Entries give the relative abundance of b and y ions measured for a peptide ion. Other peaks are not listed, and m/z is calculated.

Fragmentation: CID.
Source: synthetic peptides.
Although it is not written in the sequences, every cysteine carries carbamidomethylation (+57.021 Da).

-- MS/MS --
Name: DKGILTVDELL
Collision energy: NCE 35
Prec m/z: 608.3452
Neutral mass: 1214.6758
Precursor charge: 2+
(244.129, 37) b2
(245.186, 247) y2
(374.229, 37) y3
(414.235, 493) b4
(486.256, 160) b9²⁺
(489.255, 419) y4
(527.319, 987) b5
(542.798, 629) b10²⁺
(550.832, 49) y10²⁺
(588.324, 321) y5
(628.366, 419) b6
(689.372, 715) y6
(727.435, 999) b7
(802.456, 752) y7
(842.462, 210) b8
(915.540, 12) y8
(971.504, 752) b9
(972.561, 407) y9
(1084.589, 728) b10

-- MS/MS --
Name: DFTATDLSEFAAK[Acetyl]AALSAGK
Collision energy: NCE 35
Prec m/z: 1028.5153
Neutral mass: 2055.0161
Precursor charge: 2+
(362.203, 529) y4
(364.150, 30) b3
(435.187, 20) b4
(475.287, 340) y5
(536.235, 60) b5
(538.809, 10) y11²⁺
(546.325, 440) y6
(603.330, 20) y12²⁺
(617.362, 849) y7
(646.846, 10) y13²⁺
(651.262, 110) b6
(703.388, 20) y14²⁺
(720.338, 40) b13²⁺
(755.857, 20) b14²⁺
(760.901, 20) y15²⁺
(764.346, 330) b7
(787.467, 699) y8
(791.375, 50) b15²⁺
(811.425, 20) y16²⁺
(846.944, 70) y17²⁺
(847.917, 20) b16²⁺
(851.378, 200) b8
(858.504, 939) y9
(891.433, 30) b17²⁺
(897.468, 140) y18²⁺
(926.952, 30) b18²⁺
(929.541, 799) y10
(955.463, 110) b19²⁺
(971.002, 150) y19²⁺
(980.421, 190) b9
(1076.610, 799) y11
(1127.489, 240) b10
(1198.526, 390) b11
(1205.652, 539) y12
(1269.563, 280) b12
(1292.684, 999) y13
(1405.769, 280) y14
(1439.669, 420) b13
(1510.706, 340) b14
(1520.796, 210) y15
(1581.743, 290) b15
(1621.843, 130) y16
(1692.880, 30) y17
(1694.827, 460) b16
(1781.859, 140) b17
(1852.896, 30) b18
(1909.918, 20) b19

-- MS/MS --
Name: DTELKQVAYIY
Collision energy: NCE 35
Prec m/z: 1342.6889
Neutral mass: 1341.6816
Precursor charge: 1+
(459.209, 30) b4
(587.304, 40) b5
(715.362, 110) b6
(756.393, 20) y6
(814.430, 160) b7
(884.488, 30) y7
(885.468, 140) b8
(997.572, 40) y8
(1048.531, 330) b9
(1126.614, 30) y9
(1161.615, 999) b10
(1227.662, 60) y10

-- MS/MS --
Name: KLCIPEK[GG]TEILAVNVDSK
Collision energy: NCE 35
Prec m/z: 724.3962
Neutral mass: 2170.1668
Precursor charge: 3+
(234.145, 80) y2
(242.186, 30) b2
(331.179, 10) y6²⁺
(349.172, 50) y3
(402.217, 60) b3
(423.240, 10) y8²⁺
(448.240, 50) y4
(479.782, 20) y9²⁺
(492.271, 30) b7²⁺
(515.301, 999) b4
(542.795, 60) b8²⁺
(544.303, 20) y10²⁺
(562.283, 320) y5
(594.827, 20) y11²⁺
(607.316, 210) b9²⁺
(612.354, 40) b5
(661.352, 619) y6
(663.858, 320) b10²⁺
(715.896, 130) y12²⁺
(732.389, 619) y7
(741.396, 160) b6
(755.919, 380) b12²⁺
(805.453, 270) b13²⁺
(828.944, 180) y14²⁺
(845.473, 769) y8
(862.474, 70) b14²⁺
(885.486, 50) y15²⁺
(912.008, 130) b15²⁺
(958.557, 370) y9
(965.501, 60) y16²⁺
(969.522, 250) b16²⁺
(983.534, 90) b7
(1013.038, 70) b17²⁺
(1022.043, 130) y17²⁺
(1084.582, 40) b8
(1087.599, 140) y10
(1188.647, 70) y11
(1213.625, 20) b9
(1326.709, 20) b10

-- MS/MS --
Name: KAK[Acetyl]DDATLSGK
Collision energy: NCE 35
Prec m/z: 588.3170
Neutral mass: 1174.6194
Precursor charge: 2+
(200.139, 30) b2
(204.134, 120) y2
(291.166, 360) y3
(370.245, 90) b3
(386.695, 20) b7²⁺
(404.250, 130) y4
(485.272, 290) b4
(486.753, 60) b9²⁺
(488.751, 70) y9²⁺
(505.298, 100) y5
(515.264, 20) b10²⁺
(524.269, 100) y10²⁺
(576.335, 470) y6
(600.299, 250) b5
(671.336, 100) b6
(691.362, 410) y7
(772.384, 180) b7
(806.389, 470) y8
(885.468, 370) b8
(972.500, 290) b9
(976.495, 460) y9
(1029.521, 210) b10
(1047.532, 999) y10

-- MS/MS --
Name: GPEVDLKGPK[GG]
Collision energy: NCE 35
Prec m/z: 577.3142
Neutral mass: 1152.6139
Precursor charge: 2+
(261.156, 100) y1
(284.124, 350) b3
(358.208, 270) y2
(383.193, 200) b4
(386.222, 10) y6²⁺
(398.714, 30) b8²⁺
(415.230, 799) y3
(498.219, 270) b5
(500.277, 30) y8²⁺
(543.325, 430) y4
(548.803, 250) y9²⁺
(611.304, 360) b6
(656.409, 480) y5
(739.398, 290) b7
(771.436, 999) y6
(796.420, 170) b8
(870.504, 440) y7
(893.473, 70) b9
(999.547, 90) y8

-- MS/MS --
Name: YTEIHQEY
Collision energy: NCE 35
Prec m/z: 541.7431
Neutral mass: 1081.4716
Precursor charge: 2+
(182.081, 180) y1
(265.118, 330) b2
(311.124, 20) y2
(386.685, 20) b6²⁺
(394.161, 110) b3
(409.688, 10) y6²⁺
(439.182, 60) y3
(451.206, 420) b7²⁺
(460.211, 70) y7²⁺
(507.245, 70) b4
(576.241, 270) y4
(644.304, 120) b5
(689.325, 250) y5
(772.362, 90) b6
(818.368, 999) y6
(901.405, 539) b7
(919.416, 190) y7

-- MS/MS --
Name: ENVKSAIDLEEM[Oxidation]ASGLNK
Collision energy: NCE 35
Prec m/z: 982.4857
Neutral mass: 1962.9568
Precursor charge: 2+
(343.161, 64) b3
(431.261, 129) y4
(471.256, 64) b4
(518.293, 193) y5
(558.288, 64) b5
(589.330, 161) y6
(611.785, 129) y11²⁺
(614.806, 32) b11²⁺
(629.325, 129) b6
(736.366, 226) y7
(742.409, 226) b7
(767.359, 32) b14²⁺
(811.409, 290) y15²⁺
(852.411, 64) b16²⁺
(857.436, 516) b8
(860.943, 193) y16²⁺
(865.408, 387) y8
(909.433, 129) b17²⁺
(917.964, 516) y17²⁺
(970.520, 97) b9
(994.451, 290) y9
(1099.563, 193) b10
(1107.535, 999) y10
(1222.562, 967) y11
(1228.606, 161) b11
(1335.646, 451) y12
(1375.641, 97) b12
(1406.683, 354) y13
(1446.678, 97) b13
(1493.715, 838) y14
(1533.710, 64) b14
(1621.810, 129) y15
(1703.816, 97) b16
(1817.859, 32) b17

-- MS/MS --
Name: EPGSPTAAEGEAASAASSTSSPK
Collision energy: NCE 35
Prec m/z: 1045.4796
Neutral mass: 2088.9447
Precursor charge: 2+
(331.198, 30) y3
(418.230, 30) y4
(519.277, 50) y5
(606.309, 120) y6
(640.294, 30) b7
(693.341, 589) y7
(711.331, 40) b8
(764.378, 380) y8
(835.416, 340) y9
(840.373, 50) b9
(860.405, 500) y19²⁺
(897.395, 20) b10
(903.921, 70) y20²⁺
(922.448, 799) y10
(932.432, 110) y21²⁺
(980.958, 130) y22²⁺
(993.485, 549) y11
(1026.438, 60) b11
(1064.522, 619) y12
(1097.475, 40) b12
(1168.512, 50) b13
(1193.564, 180) y13
(1250.586, 999) y14
(1255.544, 30) b14
(1326.581, 40) b15
(1379.629, 749) y15
(1397.618, 30) b16
(1450.666, 789) y16
(1521.703, 450) y17
(1622.750, 30) y18
(1719.803, 200) y19
(1846.794, 20) b21
(1863.857, 10) y21

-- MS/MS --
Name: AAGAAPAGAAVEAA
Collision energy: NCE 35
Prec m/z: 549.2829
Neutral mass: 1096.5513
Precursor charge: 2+
(161.092, 69) y2
(200.103, 103) b3
(271.140, 310) b4
(290.135, 276) y3
(342.177, 620) b5
(389.203, 241) y4
(439.230, 103) b6
(460.240, 551) y5
(510.267, 241) b7
(531.277, 689) y6
(567.289, 69) b8
(588.299, 103) y7
(638.326, 517) b9
(659.336, 69) y8
(709.363, 344) b10
(756.389, 999) y9
(808.431, 758) b11
(827.426, 689) y10
(898.463, 344) y11
(937.474, 965) b12
(1008.511, 103) b13

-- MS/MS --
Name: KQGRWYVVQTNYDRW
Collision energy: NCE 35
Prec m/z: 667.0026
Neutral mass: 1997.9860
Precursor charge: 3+
(361.198, 170) y2
(410.217, 50) b6²⁺
(427.693, 20) y6²⁺
(459.751, 170) b7²⁺
(470.283, 20) b4
(476.225, 80) y3
(491.723, 40) y7²⁺
(509.285, 270) b8²⁺
(541.257, 30) y8²⁺
(573.314, 370) b9²⁺
(590.791, 20) y9²⁺
(623.838, 140) b10²⁺
(639.289, 190) y4
(656.363, 220) b5
(672.323, 20) y10²⁺
(680.860, 40) b11²⁺
(753.331, 340) y5
(762.391, 90) b12²⁺
(819.426, 150) b6
(843.413, 20) y12²⁺
(854.379, 579) y6
(871.924, 370) y13²⁺
(897.955, 70) b14²⁺
(918.494, 190) b7
(935.953, 999) y14²⁺
(982.438, 330) y7
(1017.563, 130) b8
(1081.506, 130) y8
(1145.621, 30) b9
(1180.575, 20) y9

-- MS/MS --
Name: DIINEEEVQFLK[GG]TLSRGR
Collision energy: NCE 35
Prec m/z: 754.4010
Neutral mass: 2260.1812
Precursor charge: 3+
(229.118, 80) b2
(342.202, 70) b3
(456.245, 30) b4
(466.275, 10) y7²⁺
(522.817, 20) y8²⁺
(585.288, 60) b5
(596.352, 60) y9²⁺
(660.381, 60) y10²⁺
(689.405, 20) y6
(709.915, 120) y11²⁺
(714.330, 30) b6
(774.436, 160) y12²⁺
(786.899, 10) b12²⁺
(838.958, 450) y13²⁺
(843.373, 20) b7
(903.479, 340) y14²⁺
(931.543, 10) y7
(942.441, 40) b8
(960.500, 999) y15²⁺
(1017.042, 769) y16²⁺
(1044.627, 10) y8
(1070.500, 10) b9
(1073.584, 10) y17²⁺

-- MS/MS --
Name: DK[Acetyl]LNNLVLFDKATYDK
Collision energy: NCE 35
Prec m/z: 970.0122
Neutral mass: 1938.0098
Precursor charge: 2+
(286.140, 40) b2
(399.224, 110) b3
(425.203, 110) y3
(513.267, 30) b4
(526.251, 160) y4
(597.288, 190) y5
(627.310, 60) b5
(656.861, 20) y11²⁺
(671.872, 10) b11²⁺
(707.390, 100) b12²⁺
(713.882, 20) y12²⁺
(725.383, 390) y6
(740.394, 240) b6
(757.914, 50) b13²⁺
(770.904, 100) y13²⁺
(827.446, 250) y14²⁺
(839.462, 210) b7
(840.410, 320) y7
(896.959, 120) b15²⁺
(912.499, 769) y15²⁺
(952.546, 380) b8
(987.478, 440) y8
(1099.615, 120) b9
(1100.562, 999) y9
(1199.631, 599) y10
(1214.642, 70) b10
(1312.715, 220) y11
(1342.737, 20) b11
(1413.774, 110) b12
(1426.758, 190) y12
(1514.821, 100) b13
(1540.801, 240) y13
(1653.885, 110) y14
(1677.885, 90) b14
(1792.912, 150) b15